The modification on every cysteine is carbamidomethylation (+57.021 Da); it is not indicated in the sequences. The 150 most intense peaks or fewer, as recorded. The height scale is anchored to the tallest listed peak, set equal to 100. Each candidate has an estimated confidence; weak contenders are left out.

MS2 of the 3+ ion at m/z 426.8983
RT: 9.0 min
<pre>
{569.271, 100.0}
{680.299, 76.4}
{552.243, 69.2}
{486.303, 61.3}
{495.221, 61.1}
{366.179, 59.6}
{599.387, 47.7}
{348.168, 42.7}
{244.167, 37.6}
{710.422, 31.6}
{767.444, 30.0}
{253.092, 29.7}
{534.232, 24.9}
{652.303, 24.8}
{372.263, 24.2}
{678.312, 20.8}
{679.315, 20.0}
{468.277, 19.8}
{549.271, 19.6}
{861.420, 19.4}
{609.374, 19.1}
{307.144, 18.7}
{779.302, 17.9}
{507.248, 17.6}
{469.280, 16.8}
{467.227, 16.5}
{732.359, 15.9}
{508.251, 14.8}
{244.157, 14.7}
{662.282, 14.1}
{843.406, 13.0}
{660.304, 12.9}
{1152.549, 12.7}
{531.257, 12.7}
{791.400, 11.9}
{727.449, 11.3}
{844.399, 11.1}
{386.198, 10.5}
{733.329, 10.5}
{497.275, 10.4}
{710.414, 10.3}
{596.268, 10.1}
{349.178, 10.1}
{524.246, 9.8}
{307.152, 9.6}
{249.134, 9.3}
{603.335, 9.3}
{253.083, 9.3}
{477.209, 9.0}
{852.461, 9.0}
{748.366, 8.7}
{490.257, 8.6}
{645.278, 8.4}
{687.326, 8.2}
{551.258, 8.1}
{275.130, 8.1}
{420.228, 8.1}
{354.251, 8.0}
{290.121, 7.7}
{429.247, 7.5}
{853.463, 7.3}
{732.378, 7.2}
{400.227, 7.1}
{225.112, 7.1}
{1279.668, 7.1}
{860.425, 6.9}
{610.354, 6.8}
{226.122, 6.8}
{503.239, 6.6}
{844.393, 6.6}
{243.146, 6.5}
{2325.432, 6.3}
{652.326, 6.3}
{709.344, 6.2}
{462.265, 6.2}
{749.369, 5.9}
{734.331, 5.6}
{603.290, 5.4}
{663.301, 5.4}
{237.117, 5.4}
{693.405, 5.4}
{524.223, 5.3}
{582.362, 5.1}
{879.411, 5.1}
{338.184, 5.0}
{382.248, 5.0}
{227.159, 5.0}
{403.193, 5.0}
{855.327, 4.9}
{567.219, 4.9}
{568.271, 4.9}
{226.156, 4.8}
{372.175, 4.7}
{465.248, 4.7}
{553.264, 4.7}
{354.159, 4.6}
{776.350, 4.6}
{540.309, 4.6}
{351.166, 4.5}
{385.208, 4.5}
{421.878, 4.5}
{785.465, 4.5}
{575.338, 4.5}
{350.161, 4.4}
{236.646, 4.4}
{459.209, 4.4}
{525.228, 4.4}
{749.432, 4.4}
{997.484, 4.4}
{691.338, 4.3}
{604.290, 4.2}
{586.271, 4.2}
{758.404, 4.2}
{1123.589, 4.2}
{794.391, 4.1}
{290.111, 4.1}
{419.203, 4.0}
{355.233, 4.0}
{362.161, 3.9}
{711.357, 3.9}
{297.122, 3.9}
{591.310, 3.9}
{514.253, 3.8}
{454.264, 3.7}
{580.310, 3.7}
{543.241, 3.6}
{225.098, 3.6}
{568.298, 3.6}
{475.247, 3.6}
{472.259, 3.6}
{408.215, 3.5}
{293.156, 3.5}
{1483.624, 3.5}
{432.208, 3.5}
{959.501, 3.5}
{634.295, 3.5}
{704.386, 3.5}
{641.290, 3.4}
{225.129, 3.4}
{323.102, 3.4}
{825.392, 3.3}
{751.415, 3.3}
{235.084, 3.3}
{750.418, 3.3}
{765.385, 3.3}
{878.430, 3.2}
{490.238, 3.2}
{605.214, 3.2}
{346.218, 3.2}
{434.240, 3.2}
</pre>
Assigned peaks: 244.167 y2 +PK, 372.263 y3 +K, 486.303 y4 +N, 599.387 y5 +I, 727.449 y6 +Q, 253.092 b2 +HD, 366.179 b3 +L, 495.221 b4 +E, 552.243 b5 +G, 680.299 b6 +Q, 226.156 y2-H2O, 354.251 y3-H2O, 355.233 y3-NH3, 582.362 y5-NH3, 710.422 y6-NH3, 767.444 y7-NH3, 235.084 b2-H2O, 348.168 b3-H2O, 477.209 b4-H2O, 534.232 b5-H2O, 662.282 b6-H2O, 776.350 b7-NH3, 225.098 a2, 338.184 a3, 467.227 a4, 524.246 a5, 652.303 a6, 243.146 int(NK)
Proposed sequence: HDLEGQINKPK [99%]
Formula: C55H91N17O18 | Intensity explained: 43% | Observed mass: 1277.673 Da

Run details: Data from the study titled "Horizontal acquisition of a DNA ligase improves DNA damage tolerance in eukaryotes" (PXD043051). Sample origin: Adineta vaga. Recorded for this sample: material: whole animal soluble protein extract. Proteolysis: trypsin. The instrument was timsTOF Pro.